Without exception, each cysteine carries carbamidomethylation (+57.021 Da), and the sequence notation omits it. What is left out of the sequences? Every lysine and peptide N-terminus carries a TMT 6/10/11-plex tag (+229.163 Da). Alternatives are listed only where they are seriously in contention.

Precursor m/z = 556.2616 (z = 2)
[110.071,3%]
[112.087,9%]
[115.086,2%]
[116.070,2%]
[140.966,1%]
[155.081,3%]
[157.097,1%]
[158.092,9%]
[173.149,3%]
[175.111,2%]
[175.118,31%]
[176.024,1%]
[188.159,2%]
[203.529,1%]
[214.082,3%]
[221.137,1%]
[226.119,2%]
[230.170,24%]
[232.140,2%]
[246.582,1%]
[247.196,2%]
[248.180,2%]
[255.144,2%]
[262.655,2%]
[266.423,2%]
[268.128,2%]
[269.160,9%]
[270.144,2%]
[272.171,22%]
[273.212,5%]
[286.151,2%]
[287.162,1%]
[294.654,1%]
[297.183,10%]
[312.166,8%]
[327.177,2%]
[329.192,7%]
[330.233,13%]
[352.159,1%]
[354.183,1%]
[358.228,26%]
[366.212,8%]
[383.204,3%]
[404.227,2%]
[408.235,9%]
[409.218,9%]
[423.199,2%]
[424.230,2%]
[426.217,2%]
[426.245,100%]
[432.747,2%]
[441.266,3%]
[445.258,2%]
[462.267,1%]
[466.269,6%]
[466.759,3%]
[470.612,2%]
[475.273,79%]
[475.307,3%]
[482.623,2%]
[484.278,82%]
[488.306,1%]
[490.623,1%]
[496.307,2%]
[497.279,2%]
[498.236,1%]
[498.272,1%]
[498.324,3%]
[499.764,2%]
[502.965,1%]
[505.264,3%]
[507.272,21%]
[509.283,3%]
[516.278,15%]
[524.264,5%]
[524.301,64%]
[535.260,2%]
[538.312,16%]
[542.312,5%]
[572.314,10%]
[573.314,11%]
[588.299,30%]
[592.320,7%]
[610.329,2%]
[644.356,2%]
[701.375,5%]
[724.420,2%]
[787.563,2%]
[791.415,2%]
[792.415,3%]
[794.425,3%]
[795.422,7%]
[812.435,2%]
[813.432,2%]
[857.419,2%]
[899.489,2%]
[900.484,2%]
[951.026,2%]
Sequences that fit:
1. QM[Oxidation]T[Phospho]PPGR, probability 0.99
Theoretical neutral mass: 1110.5096 Da
Precursor error: -0.8 ppm
Bonds covered: 6 of 6
Taxon: Chlamydomonas reinhardtii
Annotated peaks:
y4	426.25
y1	175.12
b3-H3PO4	588.30
b1	358.23
tag ion	230.17
precursor-H3PO4++	507.27
a1	330.23
y1-NH3	158.09
y4-NH3	409.22
y4-H2O	408.24
immonium R-NH3	112.09
y3-NH3	312.17
y3	329.19
precursor-CH4SO++	524.26
y5-H3PO4	509.28
b2-CH4SO	441.27
b2	505.26
y5-H3PO4++	255.14
y2	232.14

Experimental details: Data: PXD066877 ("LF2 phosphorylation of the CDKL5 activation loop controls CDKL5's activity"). The sample is from Chlamydomonas reinhardtii. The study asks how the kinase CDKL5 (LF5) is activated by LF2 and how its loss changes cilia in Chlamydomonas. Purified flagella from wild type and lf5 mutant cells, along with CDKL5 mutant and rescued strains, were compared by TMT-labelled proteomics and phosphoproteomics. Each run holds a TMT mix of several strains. Sample details: method: TMT 6-plex, Q Exactive Plus. Digestion of the proteins employed trypsin. The technique used to fragment the peptides was HCD.